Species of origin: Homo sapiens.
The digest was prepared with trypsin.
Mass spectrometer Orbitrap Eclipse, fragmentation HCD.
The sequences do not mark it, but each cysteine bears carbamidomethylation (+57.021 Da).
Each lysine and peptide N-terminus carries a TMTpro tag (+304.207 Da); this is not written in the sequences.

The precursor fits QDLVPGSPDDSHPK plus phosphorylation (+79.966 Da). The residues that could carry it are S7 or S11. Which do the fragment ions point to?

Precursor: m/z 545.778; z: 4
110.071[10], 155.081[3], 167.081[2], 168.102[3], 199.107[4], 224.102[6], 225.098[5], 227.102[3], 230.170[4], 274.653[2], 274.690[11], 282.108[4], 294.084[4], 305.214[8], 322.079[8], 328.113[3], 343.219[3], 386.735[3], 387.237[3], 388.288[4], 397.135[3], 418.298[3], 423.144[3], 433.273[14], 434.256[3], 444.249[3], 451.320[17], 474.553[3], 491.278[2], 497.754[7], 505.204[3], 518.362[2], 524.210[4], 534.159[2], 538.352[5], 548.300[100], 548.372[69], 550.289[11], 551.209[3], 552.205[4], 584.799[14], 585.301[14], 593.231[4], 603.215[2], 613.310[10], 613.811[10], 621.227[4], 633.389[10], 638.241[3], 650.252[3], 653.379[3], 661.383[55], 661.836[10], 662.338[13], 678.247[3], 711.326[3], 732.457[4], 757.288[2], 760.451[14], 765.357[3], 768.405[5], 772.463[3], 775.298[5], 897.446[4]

The peptide is QDLVPGS(+79.97)PDDSHPK; the site is S7. With the modification on S7 there is a fit to y5 2+ at 444.249, y7 2+ at 550.289 and y4 at 772.463; with it on S11 there is not.

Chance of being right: 99%
Annotated peaks:
  548.300 b2
  548.372 y2
  661.383 b3
  451.320 y1
  433.273 b1
  760.451 b4
  585.301 y8-H3PO4 2+ iso1
  584.799 y8-H3PO4 2+
  662.338 y10-H3PO4 2+ iso1
  274.690 y2 2+
  550.289 y7 2+
  110.071 Imm-H
  613.811 y9-H3PO4 2+ iso1
  661.836 y10-H3PO4 2+
  613.310 y9-H3PO4 2+
  633.389 a3
  305.214 cleaved tag
  322.079 internal PGS(+79.97)
  225.098 internal SH
  732.457 a4
  552.205 internal PDDSH
  343.219 y3 2+
  155.081 internal PG
  444.249 y5 2+
  772.463 y4
  328.113 internal PDD
  386.735 y4 2+
  534.159 internal PGS(+79.97)PD